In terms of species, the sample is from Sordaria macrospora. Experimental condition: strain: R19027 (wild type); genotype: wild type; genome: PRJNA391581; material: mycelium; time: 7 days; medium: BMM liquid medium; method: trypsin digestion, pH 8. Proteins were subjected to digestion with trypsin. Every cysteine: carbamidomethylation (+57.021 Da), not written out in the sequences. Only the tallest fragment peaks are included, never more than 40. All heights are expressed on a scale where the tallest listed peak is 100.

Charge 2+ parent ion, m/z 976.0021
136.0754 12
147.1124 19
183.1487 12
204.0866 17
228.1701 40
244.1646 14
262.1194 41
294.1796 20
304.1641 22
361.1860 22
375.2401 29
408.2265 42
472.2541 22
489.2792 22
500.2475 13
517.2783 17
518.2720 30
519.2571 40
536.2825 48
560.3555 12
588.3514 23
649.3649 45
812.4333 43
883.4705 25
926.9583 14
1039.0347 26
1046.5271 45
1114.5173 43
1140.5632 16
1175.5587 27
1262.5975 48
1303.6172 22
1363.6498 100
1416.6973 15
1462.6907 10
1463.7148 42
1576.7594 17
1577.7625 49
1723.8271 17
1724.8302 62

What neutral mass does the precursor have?
1949.990 Da, from (m/z − 1.00728) × 2.

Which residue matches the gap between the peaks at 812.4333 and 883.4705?
The spacing comes out at 71.0372. That corresponds to alanine (A), residue mass 71.0371.

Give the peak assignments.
[(147.11, "y1"), (294.18, "y2"), (408.23, "y3"), (536.28, "y4"), (649.36, "y5"), (812.43, "y6"), (883.47, "y7"), (1046.53, "y8"), (1175.56, "y9"), (1262.60, "y10"), (1363.65, "y11"), (1576.76, "y13"), (1723.83, "y14"), (228.17, "b2"), (375.24, "b3"), (489.28, "b4"), (588.35, "b5"), (518.27, "y4-H2O"), (519.26, "y4-NH3"), (472.25, "b4-NH3"), (560.36, "a5"), (262.12, "internal-FN"), (361.19, "internal-FNV"), (136.08, "imm(Y)")]

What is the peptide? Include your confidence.
VKFNVTSEYAYIQNFK - 99%

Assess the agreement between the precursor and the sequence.
Referenced to the computed m/z of 976.0016, the error is +0.5 ppm.

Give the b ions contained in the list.
b2, b3, b4 and b5.

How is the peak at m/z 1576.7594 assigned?
Identity of m/z 1576.7594: y13 - the last 13 residues (NVTSEYAYIQNFK), charge 1+.

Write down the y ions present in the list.
y1, y2, y3, y4, y5, y6, y7, y8, y9, y10, y11, y13 and y14.